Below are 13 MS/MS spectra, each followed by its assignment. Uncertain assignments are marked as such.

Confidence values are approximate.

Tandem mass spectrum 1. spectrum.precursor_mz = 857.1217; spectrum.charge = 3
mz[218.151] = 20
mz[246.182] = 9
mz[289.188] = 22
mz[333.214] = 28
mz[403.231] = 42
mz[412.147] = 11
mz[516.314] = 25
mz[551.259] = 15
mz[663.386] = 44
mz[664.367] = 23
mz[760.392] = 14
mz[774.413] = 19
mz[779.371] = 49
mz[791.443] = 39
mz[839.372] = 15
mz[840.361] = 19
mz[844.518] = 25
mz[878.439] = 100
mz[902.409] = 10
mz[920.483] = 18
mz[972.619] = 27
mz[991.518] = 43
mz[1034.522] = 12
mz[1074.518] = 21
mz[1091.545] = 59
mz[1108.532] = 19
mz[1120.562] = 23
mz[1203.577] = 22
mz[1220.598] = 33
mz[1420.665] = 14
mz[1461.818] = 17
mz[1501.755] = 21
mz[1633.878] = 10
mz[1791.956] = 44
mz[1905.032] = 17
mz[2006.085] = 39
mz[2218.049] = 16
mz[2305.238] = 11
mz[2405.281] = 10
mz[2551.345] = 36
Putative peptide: [Carbamidomethyl]-YTNKTLGTGDFENVKDGLLISVK (confidence 30%); or YTNK[Carbamidomethyl]TLGTGDFENVKDGLLISVK (confidence 5%); or another sequence or form (confidence 65%)
Localization is not certain.
Fragment matches under the best match:
1791.956	y17
2006.085	y19
333.214	y3
972.619	y9
844.518	y8
1108.532	b10
1905.032	y18
1461.818	y13
760.392	b6-H2O
1633.878	y15
246.182	y2

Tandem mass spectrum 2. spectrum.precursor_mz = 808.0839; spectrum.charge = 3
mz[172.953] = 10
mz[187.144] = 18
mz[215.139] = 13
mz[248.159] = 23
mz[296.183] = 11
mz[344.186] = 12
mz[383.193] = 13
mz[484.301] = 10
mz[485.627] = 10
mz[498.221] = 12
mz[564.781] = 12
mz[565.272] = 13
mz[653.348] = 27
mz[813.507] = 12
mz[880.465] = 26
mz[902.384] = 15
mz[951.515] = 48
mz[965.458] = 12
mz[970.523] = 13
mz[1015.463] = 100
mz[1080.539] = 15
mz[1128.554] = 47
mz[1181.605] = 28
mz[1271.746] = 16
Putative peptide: KTNPDD[Carbamidomethyl]SSLILTEANLYLETK (confidence 30%); or KTNPD[Carbamidomethyl]DSSLILTEANLYLETK (confidence 30%); or [Carbamidomethyl]-KTNPDDSSLILTEANLYLETK (confidence 10%); or another sequence or form (confidence 30%)
Localization is not certain.
Fragment matches under the best match:
1015.463	b9
951.515	y8
1128.554	b10
1181.605	y10
653.348	y5
880.465	y7
248.159	y2
187.144	int. LT-CO
1080.539	y9
902.384	b8
215.139	int. LT
344.186	b3
564.781	b10 2+

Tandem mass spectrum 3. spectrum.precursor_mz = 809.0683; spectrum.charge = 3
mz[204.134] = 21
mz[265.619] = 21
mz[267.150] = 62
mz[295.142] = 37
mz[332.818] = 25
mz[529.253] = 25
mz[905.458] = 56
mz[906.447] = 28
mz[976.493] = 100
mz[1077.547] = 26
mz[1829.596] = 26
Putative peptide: FFAENLGILDNNTADD[Carbamidomethyl]AVTTVK (confidence 15%); or FFAENLGILDNNTAD[Carbamidomethyl]DAVTTVK (confidence 15%); or FFAENLGILDNNTADDAVTTVK[Carbamidomethyl] (confidence 5%); or another sequence or form (confidence 65%)
Localization is not certain.
Fragment matches under the best match:
976.493	y9
267.150	a2
905.458	y8
295.142	b2
1077.547	y10

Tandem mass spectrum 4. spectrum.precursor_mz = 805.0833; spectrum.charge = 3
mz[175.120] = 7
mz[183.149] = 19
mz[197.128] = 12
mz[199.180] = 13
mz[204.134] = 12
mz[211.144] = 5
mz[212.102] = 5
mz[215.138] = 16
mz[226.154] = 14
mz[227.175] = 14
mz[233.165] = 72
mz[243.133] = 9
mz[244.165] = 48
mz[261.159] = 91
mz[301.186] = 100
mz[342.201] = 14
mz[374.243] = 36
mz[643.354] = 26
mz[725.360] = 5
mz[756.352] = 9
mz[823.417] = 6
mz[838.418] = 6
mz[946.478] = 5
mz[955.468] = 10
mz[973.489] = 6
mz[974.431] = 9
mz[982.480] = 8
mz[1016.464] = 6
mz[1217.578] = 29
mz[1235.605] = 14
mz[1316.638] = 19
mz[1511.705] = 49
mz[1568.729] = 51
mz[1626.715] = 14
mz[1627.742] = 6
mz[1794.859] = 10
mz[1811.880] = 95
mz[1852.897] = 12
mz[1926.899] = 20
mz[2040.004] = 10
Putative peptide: FILLDPNGNIVSSDATRPSD[Carbamidomethyl]PK (confidence 20%); or FILLDPNGNIVSSD[Carbamidomethyl]ATRPSDPK (confidence 15%); or another sequence or form (confidence 65%)
Localization is not certain.
Fragment matches under the best match:
1811.880	y17
261.159	b2
233.165	a2
244.165	y2
374.243	b3
1217.578	y11
1926.899	y18
1316.638	y12
226.154	y2-H2O
342.201	int. LLD
227.175	int. IL
199.180	int. IL-CO
2040.004	y19
1794.859	y17-NH3
212.102	int. PN

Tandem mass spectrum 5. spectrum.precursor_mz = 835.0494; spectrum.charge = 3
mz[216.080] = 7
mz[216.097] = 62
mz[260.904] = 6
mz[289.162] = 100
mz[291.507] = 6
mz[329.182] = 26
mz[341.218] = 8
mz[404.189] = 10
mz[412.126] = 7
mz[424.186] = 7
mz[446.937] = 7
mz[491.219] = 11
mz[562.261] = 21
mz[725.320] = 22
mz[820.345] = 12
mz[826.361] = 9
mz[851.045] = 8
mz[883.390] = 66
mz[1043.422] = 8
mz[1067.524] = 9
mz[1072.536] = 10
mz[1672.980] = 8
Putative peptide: TNIFADDNVSSSNAALGTYASN[Deamidated]NR (confidence 85%); or another sequence or form (confidence 15%)
Cleavages seen: 10 of 23
Protein's organism: Flavobacterium johnsoniae
Fragment matches:
289.162	y2
883.390	y8
216.097	b2
329.182	b3
725.320	y6
562.261	y5
491.219	y4
404.189	y3
826.361	y7
1067.524	y10

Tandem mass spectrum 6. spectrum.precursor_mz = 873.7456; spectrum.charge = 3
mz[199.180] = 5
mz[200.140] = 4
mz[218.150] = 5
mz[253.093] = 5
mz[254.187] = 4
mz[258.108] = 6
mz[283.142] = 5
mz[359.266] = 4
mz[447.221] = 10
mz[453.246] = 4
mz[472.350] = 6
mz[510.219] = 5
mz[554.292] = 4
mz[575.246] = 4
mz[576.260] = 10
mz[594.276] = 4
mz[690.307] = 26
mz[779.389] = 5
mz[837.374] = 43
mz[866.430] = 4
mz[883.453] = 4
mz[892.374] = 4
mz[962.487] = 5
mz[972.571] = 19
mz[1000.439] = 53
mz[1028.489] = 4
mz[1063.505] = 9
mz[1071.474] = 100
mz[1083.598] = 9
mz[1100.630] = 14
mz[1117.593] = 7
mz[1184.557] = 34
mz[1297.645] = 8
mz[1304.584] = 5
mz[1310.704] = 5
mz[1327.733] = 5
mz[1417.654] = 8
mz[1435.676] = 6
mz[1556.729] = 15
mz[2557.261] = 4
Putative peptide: TSSYATGPANLGN[Deamidated]SLIAYFNENDAK (confidence 85%); or another sequence or form (confidence 15%)
Cleavages seen: 11 of 24
Protein's organism: Flavobacterium johnsoniae
Fragment matches:
1071.474	y9
1000.439	y8
837.374	y7
1184.557	y10
690.307	y6
1556.729	y14
576.260	y5
447.221	y4
1063.505	b11
1417.654	b15-H2O
1297.645	y11
1435.676	b15
258.108	b3-H2O
283.142	int. PAN
1304.584	b14-H2O
218.150	y2
510.219	b5
200.140	y2-H2O
453.246	int. PANLG

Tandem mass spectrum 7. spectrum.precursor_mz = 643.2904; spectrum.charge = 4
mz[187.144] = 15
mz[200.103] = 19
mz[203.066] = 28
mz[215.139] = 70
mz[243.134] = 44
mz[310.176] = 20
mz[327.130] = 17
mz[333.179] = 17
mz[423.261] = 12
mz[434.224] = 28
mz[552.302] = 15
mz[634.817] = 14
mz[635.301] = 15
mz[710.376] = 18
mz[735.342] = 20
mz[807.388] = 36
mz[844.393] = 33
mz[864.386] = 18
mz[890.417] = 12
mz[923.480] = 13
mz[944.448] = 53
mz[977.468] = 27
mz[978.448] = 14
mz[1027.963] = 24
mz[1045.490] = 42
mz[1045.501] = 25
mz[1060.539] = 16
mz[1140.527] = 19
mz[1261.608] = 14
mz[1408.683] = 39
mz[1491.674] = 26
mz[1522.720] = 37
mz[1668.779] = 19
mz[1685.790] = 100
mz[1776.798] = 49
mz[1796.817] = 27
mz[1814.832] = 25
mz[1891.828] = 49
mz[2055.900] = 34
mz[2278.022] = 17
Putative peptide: SDAQIYDGLDYRHWDTWNEGK picked at isotope +1 (confidence 65%); or another sequence or form (confidence 35%)
Fragment matches:
1891.828	y15
1776.798	y14
203.066	b2
1491.674	y11
1027.963	y16 2+
2278.022	y18-H2O
333.179	y3

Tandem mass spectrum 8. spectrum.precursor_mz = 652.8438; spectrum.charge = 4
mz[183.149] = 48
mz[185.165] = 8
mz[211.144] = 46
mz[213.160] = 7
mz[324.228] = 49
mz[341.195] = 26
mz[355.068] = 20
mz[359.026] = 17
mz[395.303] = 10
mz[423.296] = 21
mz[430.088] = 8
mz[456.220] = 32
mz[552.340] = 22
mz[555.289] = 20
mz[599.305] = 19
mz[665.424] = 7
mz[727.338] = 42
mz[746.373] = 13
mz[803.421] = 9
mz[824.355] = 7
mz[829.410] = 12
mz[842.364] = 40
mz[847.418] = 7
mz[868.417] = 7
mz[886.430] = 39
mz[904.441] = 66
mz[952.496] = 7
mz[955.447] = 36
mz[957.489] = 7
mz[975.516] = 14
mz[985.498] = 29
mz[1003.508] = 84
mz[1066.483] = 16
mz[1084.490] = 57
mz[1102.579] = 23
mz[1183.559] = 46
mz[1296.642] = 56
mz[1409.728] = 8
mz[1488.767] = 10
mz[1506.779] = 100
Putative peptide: no peptide assigned

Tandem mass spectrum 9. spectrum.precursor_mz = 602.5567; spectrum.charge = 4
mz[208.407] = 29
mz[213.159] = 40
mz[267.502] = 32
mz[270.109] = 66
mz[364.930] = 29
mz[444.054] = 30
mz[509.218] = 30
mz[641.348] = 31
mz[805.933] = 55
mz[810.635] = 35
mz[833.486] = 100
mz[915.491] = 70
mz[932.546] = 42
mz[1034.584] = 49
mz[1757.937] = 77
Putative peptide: GTEYQAFGGSKPN[Deamidated]HVTVLPFTR (confidence 55%); or another sequence or form (confidence 45%)
Fragment matches:
833.486	y7
1757.937	y16
270.109	b3-H2O
805.933	y15 2+
932.546	y8
213.159	int. VL
641.348	y11 2+

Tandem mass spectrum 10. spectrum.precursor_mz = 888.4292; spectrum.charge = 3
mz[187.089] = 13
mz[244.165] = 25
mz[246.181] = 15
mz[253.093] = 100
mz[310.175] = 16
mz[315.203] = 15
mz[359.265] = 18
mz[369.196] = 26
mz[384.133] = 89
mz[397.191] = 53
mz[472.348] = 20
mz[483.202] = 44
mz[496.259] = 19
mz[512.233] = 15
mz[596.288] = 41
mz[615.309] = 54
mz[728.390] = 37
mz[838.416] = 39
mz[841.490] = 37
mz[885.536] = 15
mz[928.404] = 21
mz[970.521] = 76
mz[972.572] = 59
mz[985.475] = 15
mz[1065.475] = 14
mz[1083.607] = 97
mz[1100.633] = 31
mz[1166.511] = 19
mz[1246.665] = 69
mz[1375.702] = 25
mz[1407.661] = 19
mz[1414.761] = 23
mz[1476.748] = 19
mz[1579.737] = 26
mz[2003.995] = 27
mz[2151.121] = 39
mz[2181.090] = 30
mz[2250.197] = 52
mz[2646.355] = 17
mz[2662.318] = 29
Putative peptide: DHMVLLEFVTAAGITHGMDEWYK (confidence 75%); or another sequence or form (confidence 25%)
Fragment matches:
253.093	b2
384.133	b3
483.202	b4
596.288	b5
838.416	b7
2181.090	y19
1579.737	y14
928.404	y7
1407.661	y12
1166.511	y9
496.259	y3
310.175	y2
985.475	b8

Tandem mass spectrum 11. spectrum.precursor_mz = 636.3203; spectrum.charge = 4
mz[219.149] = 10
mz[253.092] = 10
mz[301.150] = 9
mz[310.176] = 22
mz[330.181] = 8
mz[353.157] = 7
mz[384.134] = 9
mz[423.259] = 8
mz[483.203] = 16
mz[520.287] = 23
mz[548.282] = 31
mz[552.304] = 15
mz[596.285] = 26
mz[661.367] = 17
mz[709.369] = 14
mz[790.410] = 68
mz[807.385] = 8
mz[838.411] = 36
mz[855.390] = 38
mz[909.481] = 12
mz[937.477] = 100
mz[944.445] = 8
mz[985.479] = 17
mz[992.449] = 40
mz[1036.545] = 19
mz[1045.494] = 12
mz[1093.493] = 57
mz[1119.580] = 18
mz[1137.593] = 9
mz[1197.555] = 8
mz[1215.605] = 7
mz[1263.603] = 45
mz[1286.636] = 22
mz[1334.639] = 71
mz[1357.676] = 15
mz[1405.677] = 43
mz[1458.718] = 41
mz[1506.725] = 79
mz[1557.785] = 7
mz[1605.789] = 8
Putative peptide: DHMVLLEVVTAAGITHGMDELYK (confidence 75%); or another sequence or form (confidence 25%)
Fragment matches:
937.477	b8
1506.725	y14
1334.639	y12
1093.493	y9
1263.603	y11
1405.677	y13
992.449	y8
855.390	y7
838.411	b7
596.285	b5
310.176	y2
1036.545	b9
1119.580	b10-H2O
483.203	b4
552.304	y4
709.369	b6
909.481	a8
253.092	b2
301.150	int. TAAG
384.134	b3
1137.593	b10
1605.789	y15
423.259	y3

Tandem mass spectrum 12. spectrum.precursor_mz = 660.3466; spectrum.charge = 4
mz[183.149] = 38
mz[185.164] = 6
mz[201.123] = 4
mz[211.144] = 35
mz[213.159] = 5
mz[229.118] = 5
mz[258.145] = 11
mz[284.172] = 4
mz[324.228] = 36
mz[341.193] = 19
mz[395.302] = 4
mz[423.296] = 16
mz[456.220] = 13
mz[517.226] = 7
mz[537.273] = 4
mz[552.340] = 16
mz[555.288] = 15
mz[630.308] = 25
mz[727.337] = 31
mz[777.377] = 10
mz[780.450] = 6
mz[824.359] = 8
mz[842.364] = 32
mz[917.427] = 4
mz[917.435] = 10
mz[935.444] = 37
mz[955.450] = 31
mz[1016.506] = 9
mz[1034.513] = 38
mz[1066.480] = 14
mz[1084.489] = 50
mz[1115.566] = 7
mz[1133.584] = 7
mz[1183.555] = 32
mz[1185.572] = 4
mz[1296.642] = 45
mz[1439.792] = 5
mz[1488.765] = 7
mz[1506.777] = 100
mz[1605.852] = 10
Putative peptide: SKGEDLFTGVVPILVELDGDVNGHK (confidence 40%); or another sequence or form (confidence 60%)
Fragment matches:
1034.513	b10
935.444	b9
324.228	int. PIL
630.308	b6
341.193	y3
552.340	int. PILVE
423.296	int. VPIL
1066.480	y10-NH3
258.145	int. TGV
917.435	b9-H2O
777.377	b7
1016.506	b10-H2O
824.359	y8-NH3
1115.566	b11-H2O
1488.765	y14-NH3
517.226	b5
1133.584	b11
284.172	y2
537.273	y5-NH3

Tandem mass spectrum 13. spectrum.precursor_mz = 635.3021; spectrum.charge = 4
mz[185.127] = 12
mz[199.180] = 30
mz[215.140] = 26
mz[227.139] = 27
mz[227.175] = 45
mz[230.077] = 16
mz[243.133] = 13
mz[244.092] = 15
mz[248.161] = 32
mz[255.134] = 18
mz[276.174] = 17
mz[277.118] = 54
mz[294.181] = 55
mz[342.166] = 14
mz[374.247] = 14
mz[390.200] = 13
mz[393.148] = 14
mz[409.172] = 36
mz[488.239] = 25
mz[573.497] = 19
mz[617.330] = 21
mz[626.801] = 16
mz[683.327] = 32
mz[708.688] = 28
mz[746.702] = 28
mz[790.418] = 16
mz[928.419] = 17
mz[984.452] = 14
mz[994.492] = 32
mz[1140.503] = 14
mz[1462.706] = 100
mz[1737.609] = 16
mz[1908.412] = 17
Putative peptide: GGDADIRQDFPGGWAGDKNNAFTK picked at isotope +1 (confidence 90%)
Cleavages seen: 6 of 23
Protein's organism: Flavobacterium johnsoniae
Fragment matches:
1462.706	y14
248.161	y2
683.327	y13 2+
994.492	y9
488.239	y14 3+
928.419	b9
230.077	b3
244.092	int. GDA

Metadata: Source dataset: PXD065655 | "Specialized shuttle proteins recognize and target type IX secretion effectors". The origin of the sample is Flavobacterium johnsoniae. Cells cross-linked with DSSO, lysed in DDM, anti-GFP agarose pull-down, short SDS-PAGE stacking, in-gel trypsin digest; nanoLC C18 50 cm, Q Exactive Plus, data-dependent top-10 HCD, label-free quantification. Enzyme used for proteolysis: trypsin. Acquisition instrument: Q Exactive Plus. Fragment m/z values are singly charged equivalents where a charge could be assigned, and as recorded otherwise.